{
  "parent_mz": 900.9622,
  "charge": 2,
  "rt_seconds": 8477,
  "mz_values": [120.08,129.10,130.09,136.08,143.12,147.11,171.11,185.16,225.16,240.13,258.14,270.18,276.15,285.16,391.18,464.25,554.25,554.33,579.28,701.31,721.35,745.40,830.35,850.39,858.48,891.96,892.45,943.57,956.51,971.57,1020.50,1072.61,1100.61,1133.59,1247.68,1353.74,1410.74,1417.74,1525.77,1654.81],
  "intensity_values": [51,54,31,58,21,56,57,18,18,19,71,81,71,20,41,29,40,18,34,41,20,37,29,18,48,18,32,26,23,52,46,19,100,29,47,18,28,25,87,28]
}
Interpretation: RFIAQELIEFYDEK - 99%
Modifications: none | Molecular formula: C84H125N19O25 | Monoisotopic mass: 1799.9094 Da | Precursor mass error: +0.2 ppm | Explained intensity: 68% | Backbone bonds with an ion: 8 of 13 | Order not fixed by the main ion series: R1-E6
Fragment matches:
- 147.11: y1
- 276.15: y2
- 391.18: y3
- 554.25: y4
- 701.31: y5
- 830.35: y6
- 745.40: b6
- 858.48: b7
- 971.57: b8
- 1100.61: b9
- 1247.68: b10
- 1410.74: b11
- 1525.77: b12
- 1654.81: b13
- 129.10: y1-H2O
- 130.09: y1-NH3
- 258.14: y2-H2O
- 943.57: a8
- 1072.61: a9
- 891.96: parent-H2O(2+)
- 892.45: parent-NH3(2+)
- 120.08: immonium F
- 136.08: immonium Y

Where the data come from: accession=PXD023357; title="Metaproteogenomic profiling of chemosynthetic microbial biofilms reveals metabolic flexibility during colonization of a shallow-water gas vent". The sample: organism: microbial mat metagenome (Epsilon- and Gammaproteobacteria); material: filamentous microbial biofilm; setting: shallow-water marine gas vent, about 3 m depth; extract: total protein, Laemmli buffer and urea, in-gel trypsin digest; method: label-free nanoLC-MS/MS, C18, Q Exactive HF, data-dependent acquisition. Digestion protease: trypsin.